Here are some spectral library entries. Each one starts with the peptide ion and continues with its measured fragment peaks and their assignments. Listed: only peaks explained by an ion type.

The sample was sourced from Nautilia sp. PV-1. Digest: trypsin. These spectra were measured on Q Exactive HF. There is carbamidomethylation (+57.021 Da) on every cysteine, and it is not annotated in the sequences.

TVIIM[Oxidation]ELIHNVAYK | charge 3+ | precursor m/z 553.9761
110.071|31 = immonium H; 129.102|182 = y1-H2O; 130.086|102 = y1-NH3; 136.076|102 = immonium Y; 147.112|128 = y1; 173.128|999 = a2; 183.113|27 = b2-H2O; 185.164|18 = int. VI-CO;
199.180|212 = int. II-CO; 201.123|245 = b2; 213.159|23 = int. VI; 227.175|72 = int. II; 261.126|55 = int. IM[Oxidation]; 277.084|32 = int. M[Oxidation]E; 292.165|16 = y2-H2O; 310.176|98 = y2;
314.206|26 = b3; 374.209|32 = int. IIM[Oxidation]; 381.212|56 = y3; 390.168|80 = int. IM[Oxidation]E; 422.214|29 = int. HNVA; 503.252|74 = int. IIM[Oxidation]E; 543.799|25 = y9++; 585.317|74 = y10-CH4SO++;
594.323|53 = y5; 617.317|138 = y10++; 641.860|58 = y11-CH4SO++; 673.857|84 = y11++; 698.404|31 = y12-CH4SO++; 730.401|57 = y12++; 731.383|174 = y6; 844.469|110 = y7;
957.547|51 = y8; 1086.593|96 = y9; 1169.631|75 = y10-CH4SO; 1233.626|48 = y10
Match confidence: secure, 99%

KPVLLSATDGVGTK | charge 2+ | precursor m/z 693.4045
129.102|999 = y1-H2O; 130.087|164 = y1-NH3; 147.112|464 = y1; 197.128|558 = int. PV; 226.155|216 = b2; 305.182|328 = y3; 310.213|207 = int. PVL; 461.273|269 = y5;
551.390|192 = b5; 684.404|266 = precursor-H2O++; 684.895|557 = precursor-NH3++; 835.415|794 = y9; 948.501|335 = y10; 1061.581|714 = y11; 1257.711|266 = y13
Match confidence: secure, 99%

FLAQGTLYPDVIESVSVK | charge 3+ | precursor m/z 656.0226
120.081|225 = immonium F; 129.102|123 = y1-H2O; 130.086|60 = y1-NH3; 136.076|999 = immonium Y; 147.113|191 = y1; 185.092|107 = int. PD-CO; 185.165|33 = int. VI-CO; 187.108|37 = int. SV;
197.129|40 = int. TL-H2O; 200.103|43 = int. AQ; 213.087|559 = int. PD; 213.160|295 = int. VI; 215.139|131 = int. TL; 233.164|199 = a2; 243.134|116 = int. IE; 246.180|111 = y2;
261.160|56 = b2; 312.155|355 = int. PDV; 333.213|218 = y3; 376.149|39 = int. YPD; 432.282|38 = y4; 519.314|291 = y5; 536.798|317 = y10++; 600.314|125 = b6-H2O;
618.327|50 = b6; 648.355|599 = y6; 713.395|191 = b7-H2O; 714.386|43 = b7-NH3; 731.406|148 = b7; 761.439|583 = y7; 860.508|249 = y8; 876.456|39 = b8-H2O;
975.539|352 = y9; 1072.586|459 = y10
Match confidence: secure, 99%

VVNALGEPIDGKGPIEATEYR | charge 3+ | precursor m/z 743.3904
158.092|92 = y1-NH3; 171.149|533 = a2; 175.119|32 = y1; 183.149|161 = int. PI-CO; 186.087|165 = int. NA; 187.072|67 = int. GE; 199.144|275 = b2; 211.144|65 = int. PI;
214.118|92 = int. VN; 284.124|77 = int. GEP; 285.155|134 = int. VNA; 299.171|146 = int. NAL; 300.155|34 = int. LGE; 313.187|287 = b3; 326.170|133 = int. PID; 338.182|171 = y2;
356.192|50 = int. NALG; 356.228|62 = a4; 383.192|32 = int. PIDG; 384.223|286 = b4; 397.208|32 = int. LGEP; 398.239|132 = int. VNAL; 511.288|137 = int. PIDGK; 582.304|63 = y10++;
610.815|134 = y11++; 639.309|136 = y5; 659.822|34 = y12-NH3++; 668.330|474 = y12++; 724.868|57 = y13++; 764.393|185 = y14-H2O++; 768.353|77 = y6; 773.398|999 = y14++;
828.913|97 = y15-H2O++; 857.423|74 = y16-H2O++; 857.927|107 = y16-H2O++ isotope; 866.430|525 = y16++; 922.972|242 = y17++; 958.487|85 = y18++; 978.485|153 = y8; 1015.515|174 = y19++;
1035.509|474 = y9; 1163.601|57 = y10; 1220.625|240 = y11; 1335.650|291 = y12; 1545.789|124 = y14
Match confidence: secure, 99%